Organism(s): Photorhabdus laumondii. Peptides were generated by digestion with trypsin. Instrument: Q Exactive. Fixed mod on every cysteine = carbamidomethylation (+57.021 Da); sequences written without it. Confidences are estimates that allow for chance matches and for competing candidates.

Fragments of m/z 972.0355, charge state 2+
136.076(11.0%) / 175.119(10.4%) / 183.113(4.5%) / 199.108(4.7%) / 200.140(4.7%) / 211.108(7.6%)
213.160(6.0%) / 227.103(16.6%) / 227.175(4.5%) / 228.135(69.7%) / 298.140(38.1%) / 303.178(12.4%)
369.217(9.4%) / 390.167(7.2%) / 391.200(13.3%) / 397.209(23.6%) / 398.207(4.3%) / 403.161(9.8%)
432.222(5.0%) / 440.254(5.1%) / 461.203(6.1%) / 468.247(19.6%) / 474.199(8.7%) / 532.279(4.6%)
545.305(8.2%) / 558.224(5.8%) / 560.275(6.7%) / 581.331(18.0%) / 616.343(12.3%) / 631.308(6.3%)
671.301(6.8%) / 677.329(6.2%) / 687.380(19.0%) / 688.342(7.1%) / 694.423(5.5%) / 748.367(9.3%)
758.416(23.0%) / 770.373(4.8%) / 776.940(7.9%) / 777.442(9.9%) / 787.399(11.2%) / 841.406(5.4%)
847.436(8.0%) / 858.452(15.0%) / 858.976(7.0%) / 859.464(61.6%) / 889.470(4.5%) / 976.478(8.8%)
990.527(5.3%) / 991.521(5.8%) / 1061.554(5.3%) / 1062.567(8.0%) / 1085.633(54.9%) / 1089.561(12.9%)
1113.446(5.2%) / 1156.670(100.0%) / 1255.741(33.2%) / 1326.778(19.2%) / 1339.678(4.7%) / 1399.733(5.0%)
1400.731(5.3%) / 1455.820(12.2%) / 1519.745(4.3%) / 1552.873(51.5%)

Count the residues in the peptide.
It contains 19 residues.

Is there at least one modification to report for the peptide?
Negative.

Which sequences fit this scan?
1. LNYPEAVAIITAAALEGAR, probability 99%

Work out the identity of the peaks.
136.076 (Y immonium), 175.119 (y1), 199.108 (int. PE-CO), 200.140 (a2), 211.108 (b2-NH3), 227.103 (int. PE), 227.175 (int. II), 228.135 (b2), 298.140 (int. PEA), 303.178 (y3), 390.167 (int. YPE), 391.200 (b3), 397.209 (int. PEAV), 398.207 (int. PEAV isotope), 432.222 (y4), 461.203 (int. YPEA), 468.247 (int. PEAVA), 545.305 (y5), 581.331 (int. PEAVAI), 616.343 (y6), 671.301 (b6-NH3), 687.380 (y7), 758.416 (y8), 770.373 (b7-NH3), 776.940 (y16^2), 777.442 (y16^2 isotope), 787.399 (b7), 841.406 (b8-NH3), 859.464 (y9), 1085.633 (y11), 1156.670 (y12), 1255.741 (y13), 1326.778 (y14), 1455.820 (y15), 1552.873 (y16)

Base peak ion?
Assignment for m/z 1156.670: y12, i.e. the last 12 residues (AIITAAALEGAR), charge 1+.

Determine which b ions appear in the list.
b2, b3 and b7.

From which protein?
Urease subunit gamma (ureA, Q7N4Y9), residues 30 to 48.